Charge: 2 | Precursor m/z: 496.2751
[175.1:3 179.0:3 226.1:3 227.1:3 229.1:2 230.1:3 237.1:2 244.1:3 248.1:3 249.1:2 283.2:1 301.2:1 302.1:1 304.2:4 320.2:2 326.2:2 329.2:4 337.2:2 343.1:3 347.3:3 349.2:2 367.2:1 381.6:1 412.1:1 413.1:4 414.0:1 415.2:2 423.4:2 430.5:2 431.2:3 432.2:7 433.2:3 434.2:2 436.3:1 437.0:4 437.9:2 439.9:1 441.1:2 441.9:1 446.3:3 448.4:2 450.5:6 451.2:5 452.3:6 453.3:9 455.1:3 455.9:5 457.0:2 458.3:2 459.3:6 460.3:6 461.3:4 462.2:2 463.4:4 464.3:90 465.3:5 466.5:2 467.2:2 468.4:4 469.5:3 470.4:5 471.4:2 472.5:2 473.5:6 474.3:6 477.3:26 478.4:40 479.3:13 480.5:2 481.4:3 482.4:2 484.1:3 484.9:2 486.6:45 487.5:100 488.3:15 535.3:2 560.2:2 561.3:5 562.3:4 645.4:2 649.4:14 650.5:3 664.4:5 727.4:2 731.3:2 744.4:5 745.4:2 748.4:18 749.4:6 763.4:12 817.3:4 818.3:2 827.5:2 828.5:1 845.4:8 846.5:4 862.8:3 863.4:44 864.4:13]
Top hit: KDVSTNVTK (confidence 0.99)
Error: +1.1 ppm
Share of listed intensity explained: 35%
Bonds covered: 6 of 8
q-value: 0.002
Source protein: Endonuclease MutS2 (mutS2, Q189Q3)
Position in protein: 692-700
Precursor neutral mass: 990.536 Da
Interpreted peaks: y2+ at 248.1; y3+ at 347.3; y6+ at 649.4; y7+ at 748.4; y8+ at 863.4; b2+ at 244.1; b3+ at 343.1; b7+ at 744.4; b8+ at 845.4; y2-H2O+ at 230.1; y3-H2O+ at 329.2; b2-H2O+ at 226.1; b2-NH3+ at 227.1; b4-NH3+ at 413.1; parent-H2O++ at 487.5; b4-NH3+ iso1 at 414.0; y6+ iso1 at 650.5; b7+ iso1 at 745.4; y7+ iso1 at 749.4; y8+ iso1 at 864.4

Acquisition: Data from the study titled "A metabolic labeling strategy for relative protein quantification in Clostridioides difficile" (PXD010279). The sample is from Clostridioides difficile 630. Conditions of this sample: strain: 630Δerm; material: cells; extract: cytosolic protein fraction; medium: brain heart infusion (BHI) complex medium; time: early stationary phase; internal standard: 15N-labelled cells grown on 15N-CDCM. Proteins were digested with trypsin. Acquisition: CID on LTQ Orbitrap Velos. MS2 resolution: low (0.5 m/z tolerance).